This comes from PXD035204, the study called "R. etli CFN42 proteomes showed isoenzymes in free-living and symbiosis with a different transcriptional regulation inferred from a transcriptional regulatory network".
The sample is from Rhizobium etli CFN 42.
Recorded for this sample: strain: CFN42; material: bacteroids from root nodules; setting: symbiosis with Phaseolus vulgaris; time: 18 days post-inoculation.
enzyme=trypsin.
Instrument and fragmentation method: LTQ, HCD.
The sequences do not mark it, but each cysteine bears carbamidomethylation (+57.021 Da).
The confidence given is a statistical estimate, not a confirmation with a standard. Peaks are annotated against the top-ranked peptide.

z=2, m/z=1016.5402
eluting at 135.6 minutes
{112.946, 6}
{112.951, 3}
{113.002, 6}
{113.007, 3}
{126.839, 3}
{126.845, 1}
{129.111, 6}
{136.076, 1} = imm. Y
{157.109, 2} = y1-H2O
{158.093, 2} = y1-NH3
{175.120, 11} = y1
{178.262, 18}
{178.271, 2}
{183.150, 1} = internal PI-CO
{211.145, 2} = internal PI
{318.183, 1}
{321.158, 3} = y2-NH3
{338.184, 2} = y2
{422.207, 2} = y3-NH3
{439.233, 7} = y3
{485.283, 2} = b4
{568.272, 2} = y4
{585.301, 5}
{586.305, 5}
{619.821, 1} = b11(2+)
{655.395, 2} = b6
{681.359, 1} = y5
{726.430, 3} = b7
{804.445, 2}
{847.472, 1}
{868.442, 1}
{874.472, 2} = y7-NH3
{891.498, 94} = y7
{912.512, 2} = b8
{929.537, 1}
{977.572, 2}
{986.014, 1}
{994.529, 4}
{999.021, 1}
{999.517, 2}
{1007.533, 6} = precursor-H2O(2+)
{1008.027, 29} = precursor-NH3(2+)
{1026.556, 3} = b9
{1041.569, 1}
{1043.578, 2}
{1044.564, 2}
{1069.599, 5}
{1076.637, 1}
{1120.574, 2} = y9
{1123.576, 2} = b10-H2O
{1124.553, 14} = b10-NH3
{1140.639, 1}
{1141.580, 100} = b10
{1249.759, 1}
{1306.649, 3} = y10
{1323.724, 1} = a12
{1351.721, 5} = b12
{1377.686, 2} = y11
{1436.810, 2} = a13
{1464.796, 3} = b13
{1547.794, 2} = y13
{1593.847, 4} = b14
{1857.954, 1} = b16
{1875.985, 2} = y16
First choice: RSLQGLAWNDPIIETYR (confidence 99%)
PTMs: none; Error: +5.9 ppm; Bonds covered: 13 of 16; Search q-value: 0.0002; From protein: Monophenol monooxygenase protein (RHE_PD00076, Q8KIL0); Location: 146-162; Order not shown by the fragments: S2-Q4, G5-L6